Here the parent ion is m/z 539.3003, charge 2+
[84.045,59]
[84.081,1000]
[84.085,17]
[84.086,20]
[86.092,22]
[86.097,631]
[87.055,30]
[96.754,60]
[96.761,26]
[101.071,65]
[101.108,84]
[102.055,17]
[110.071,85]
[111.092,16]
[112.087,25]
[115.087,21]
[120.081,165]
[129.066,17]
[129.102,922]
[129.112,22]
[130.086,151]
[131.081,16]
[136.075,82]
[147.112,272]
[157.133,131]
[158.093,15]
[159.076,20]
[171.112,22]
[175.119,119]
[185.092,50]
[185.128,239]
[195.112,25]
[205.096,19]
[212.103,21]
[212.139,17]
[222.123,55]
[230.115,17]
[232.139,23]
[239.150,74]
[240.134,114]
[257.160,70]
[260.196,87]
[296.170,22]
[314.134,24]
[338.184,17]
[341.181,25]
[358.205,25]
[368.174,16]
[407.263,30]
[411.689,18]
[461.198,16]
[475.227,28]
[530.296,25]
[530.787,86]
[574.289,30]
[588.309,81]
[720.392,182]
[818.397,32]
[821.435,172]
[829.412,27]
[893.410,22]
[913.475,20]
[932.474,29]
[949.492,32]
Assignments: 147.112 = y1, 260.196 = y2, 407.263 = y3, 720.392 = y6, 821.435 = y7, 949.492 = y8, 257.160 = b2, 358.205 = b3, 818.397 = b7, 129.102 = y1-H2O, 130.086 = y1-NH3, 932.474 = y8-NH3, 239.150 = b2-H2O, 240.134 = b2-NH3, 341.181 = b3-NH3, 913.475 = b8-H2O, 101.108 = a1, 530.296 = p-H2O 2+, 530.787 = p-NH3 2+, 314.134 = internal-PSE, 461.198 = internal-PSEF, 84.045 = imm E-H2O, 84.081 = imm K-NH3, 86.097 = imm L/I, 101.071 = imm Q, 102.055 = imm E, 120.081 = imm F
Top hit: KQTPSEFLK
How sure: very strong
Other possibilities: none in contention
Modifications: none; Molecular formula: C49H80N12O15; Precursor mass error: -0.5 ppm; Matched intensity: 75%; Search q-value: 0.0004; From protein: U6 snRNA-associated Sm-like protein LSm6 (TRIADDRAFT_31943, B3SA11); Order taken from the database: P4-E6

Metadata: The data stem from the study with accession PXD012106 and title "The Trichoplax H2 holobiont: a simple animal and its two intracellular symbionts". Taxonomy: Trichoplax sp. H2. Metaproteomics of whole Trichoplax H2 animals hosting two intracellular bacterial symbionts. Pooled samples of 10 or 30 individuals were analysed to characterise symbiont physiology. No experimental contrast between conditions is designed. Conditions of this sample: material: whole animals. Enzyme used for proteolysis: trypsin. Acquisition details: instrument Q Exactive, fragmentation HCD.